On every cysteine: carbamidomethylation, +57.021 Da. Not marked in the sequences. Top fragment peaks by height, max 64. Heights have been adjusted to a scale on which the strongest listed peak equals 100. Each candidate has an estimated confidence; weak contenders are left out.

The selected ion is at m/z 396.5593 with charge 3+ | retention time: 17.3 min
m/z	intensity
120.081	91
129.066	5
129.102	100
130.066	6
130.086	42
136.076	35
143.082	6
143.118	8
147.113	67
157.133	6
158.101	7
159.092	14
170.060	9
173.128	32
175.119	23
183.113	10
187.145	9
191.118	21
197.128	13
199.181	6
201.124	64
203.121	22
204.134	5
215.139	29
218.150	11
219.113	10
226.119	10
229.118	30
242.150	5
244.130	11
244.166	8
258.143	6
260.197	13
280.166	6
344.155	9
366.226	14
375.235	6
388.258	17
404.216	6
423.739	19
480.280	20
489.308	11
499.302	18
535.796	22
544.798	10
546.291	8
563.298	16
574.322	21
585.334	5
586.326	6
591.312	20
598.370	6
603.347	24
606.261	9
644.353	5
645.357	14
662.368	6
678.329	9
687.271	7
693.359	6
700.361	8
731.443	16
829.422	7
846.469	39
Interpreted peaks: y1 +K at 147.113; y2 +I at 260.197; y4 +GA at 388.258; y5 +T at 489.308; y6 +N at 603.347; y7 +K at 731.443; y7(2+) at 366.226; y8 +D at 846.469; y8(2+) at 423.739; y9(2+) +I at 480.280; y10(2+) +E at 544.798; b2 +VE at 229.118; b5 +IDK at 585.334; y1-18 at 129.102; y1-17 at 130.086; y6-17 at 586.326; y10-18(2+) at 535.796; a2 at 201.124; internal GAI at 242.150; internal NTGA at 344.155
Likeliest peptide: VEIDKNTGAIK
Estimated confidence: very high
Precursor mass error: +0.3 ppm
Backbone bonds with an ion: 9 of 10
Measured neutral mass: 1186.656 Da
Stretches of unproven order: G8-A9

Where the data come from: The digest was prepared with trypsin. Data were collected with HCD fragmentation on Q Exactive HF.